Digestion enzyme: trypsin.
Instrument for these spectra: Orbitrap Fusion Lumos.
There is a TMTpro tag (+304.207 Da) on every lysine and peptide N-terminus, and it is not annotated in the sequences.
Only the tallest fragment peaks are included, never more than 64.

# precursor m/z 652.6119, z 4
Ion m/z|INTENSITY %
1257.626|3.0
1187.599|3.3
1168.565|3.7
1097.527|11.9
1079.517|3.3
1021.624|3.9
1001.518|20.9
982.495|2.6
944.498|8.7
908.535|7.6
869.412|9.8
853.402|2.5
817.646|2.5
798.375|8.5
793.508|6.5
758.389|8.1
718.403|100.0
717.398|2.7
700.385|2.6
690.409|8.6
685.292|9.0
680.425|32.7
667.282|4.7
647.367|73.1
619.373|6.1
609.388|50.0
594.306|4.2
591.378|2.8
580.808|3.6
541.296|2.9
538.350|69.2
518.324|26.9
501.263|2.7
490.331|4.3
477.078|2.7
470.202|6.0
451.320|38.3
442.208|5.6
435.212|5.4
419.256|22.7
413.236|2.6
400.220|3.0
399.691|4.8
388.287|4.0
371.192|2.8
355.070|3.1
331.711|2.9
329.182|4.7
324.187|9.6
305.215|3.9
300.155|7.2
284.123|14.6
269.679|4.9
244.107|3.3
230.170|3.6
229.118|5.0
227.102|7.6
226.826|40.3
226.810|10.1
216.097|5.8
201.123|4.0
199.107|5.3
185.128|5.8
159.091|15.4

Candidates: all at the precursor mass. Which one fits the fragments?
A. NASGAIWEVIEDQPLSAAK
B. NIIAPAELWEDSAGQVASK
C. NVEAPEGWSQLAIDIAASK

C. Matched b and y ions by option: 4 for A, 5 for B and 15 for C.

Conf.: secure
Peaks accounted for:
- 159.091: immonium W
- 185.128: internal-LA
- 199.107: internal-PE-CO
- 201.123: internal-VE-CO
- 216.097: internal-SQ
- 227.102: internal-PE
- 229.118: internal-VE
- 244.107: internal-GW
- 269.679: y2^2
- 284.123: internal-PEG
- 300.155: internal-VEA
- 305.215: whole tag
- 329.182: internal-SQL
- 331.711: y4-H2O^2
- 371.192: internal-DIAA
- 400.220: internal-SQLA
- 413.236: internal-LAID
- 419.256: b1
- 451.320: y1
- 470.202: internal-PEGW
- 490.331: a2
- 518.324: b2
- 538.350: y2
- 591.378: y3-H2O
- 609.388: y3
- 619.373: a3
- 647.367: b3
- 680.425: y4
- 685.292: internal-PEGWSQ
- 690.409: a4
- 718.403: b4
- 793.508: y5
- 908.535: y6
- 944.498: b6
- 1001.518: b7
- 1021.624: y7
- 1187.599: b8